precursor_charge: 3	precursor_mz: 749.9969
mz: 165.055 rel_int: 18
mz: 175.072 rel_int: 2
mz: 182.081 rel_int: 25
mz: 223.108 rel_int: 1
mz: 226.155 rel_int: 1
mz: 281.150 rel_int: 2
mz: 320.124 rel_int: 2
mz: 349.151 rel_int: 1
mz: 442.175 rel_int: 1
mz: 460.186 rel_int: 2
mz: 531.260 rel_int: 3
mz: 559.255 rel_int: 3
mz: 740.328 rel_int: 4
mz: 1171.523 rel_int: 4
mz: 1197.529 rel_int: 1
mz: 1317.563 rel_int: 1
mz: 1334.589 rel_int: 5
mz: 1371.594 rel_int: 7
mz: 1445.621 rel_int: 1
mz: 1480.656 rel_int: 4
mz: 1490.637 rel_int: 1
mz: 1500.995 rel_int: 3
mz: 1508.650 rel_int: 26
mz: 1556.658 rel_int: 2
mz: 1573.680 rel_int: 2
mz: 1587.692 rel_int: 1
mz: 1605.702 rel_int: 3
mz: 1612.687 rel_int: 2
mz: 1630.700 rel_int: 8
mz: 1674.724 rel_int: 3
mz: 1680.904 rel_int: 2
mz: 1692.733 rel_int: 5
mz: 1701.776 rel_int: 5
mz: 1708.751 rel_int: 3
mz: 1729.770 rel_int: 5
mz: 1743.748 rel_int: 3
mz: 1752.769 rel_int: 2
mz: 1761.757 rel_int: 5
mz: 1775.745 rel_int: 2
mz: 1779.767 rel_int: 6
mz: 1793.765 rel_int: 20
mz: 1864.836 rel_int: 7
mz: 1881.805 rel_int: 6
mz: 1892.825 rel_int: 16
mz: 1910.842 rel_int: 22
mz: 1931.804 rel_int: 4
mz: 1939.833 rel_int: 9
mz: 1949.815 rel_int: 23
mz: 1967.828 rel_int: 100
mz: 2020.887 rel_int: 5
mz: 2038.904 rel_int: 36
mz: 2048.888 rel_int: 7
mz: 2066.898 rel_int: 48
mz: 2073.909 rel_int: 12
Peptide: SSYGQQSSFRQDHPSSMGVY - 90%
Mods: none | Elemental formula: C95H138N28O34S | Calculated monoisotopic mass: 2246.9651 Da | Intensity explained: 69% | Backbone bonds with an ion: 8 of 19 | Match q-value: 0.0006 | Taxon: Homo sapiens | Order not fixed by the main ion series: Y3-D12, M17-G18
Peak identities:
| m/z | ion |
|---|---|
| 1967.83 | b18 |
| 2066.90 | b19 |
| 2038.90 | a19 |
| 1508.65 | b13 |
| 182.08 | y1 |
| 1949.82 | b18-H2O |
| 2073.91 | y18 |
| 1939.83 | a18 |
| 1371.59 | b12 |
| 2048.89 | b19-H2O |
| 1779.77 | b16 |
| 1692.73 | b15 |
| 1761.76 | b16-H2O |
| 740.33 | y7 |
| 1480.66 | a13 |
| 559.26 | PSSMGV internal |
| 1674.72 | b15-H2O |
| 1605.70 | b14 |
| 1708.75 | y15-NH3 |
| 320.12 | b3-H2O |
| 175.07 | b2 |
| 460.19 | PSSMG internal |
| 281.15 | y2 |
| 1490.64 | b13-H2O |
| 1587.69 | b14-H2O |
| 349.15 | YGQ internal |

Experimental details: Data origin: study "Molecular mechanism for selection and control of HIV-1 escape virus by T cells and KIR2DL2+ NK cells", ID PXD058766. Species listed for the study: Homo sapiens and Human immunodeficiency virus 1. The sample: strain: CD4.221-C*12:02; material: B lymphoblastoid cells; treatment: HIV-1 NL4-3 PolV472A infection; genotype: virus Pol V472A mutant; time: 3 days post infection; extract: HLA class I peptides (W6/32 immunoprecipitation); fraction: even fraction pool. No protease step here; the peptides were measured undigested. Acquired on Q Exactive HF.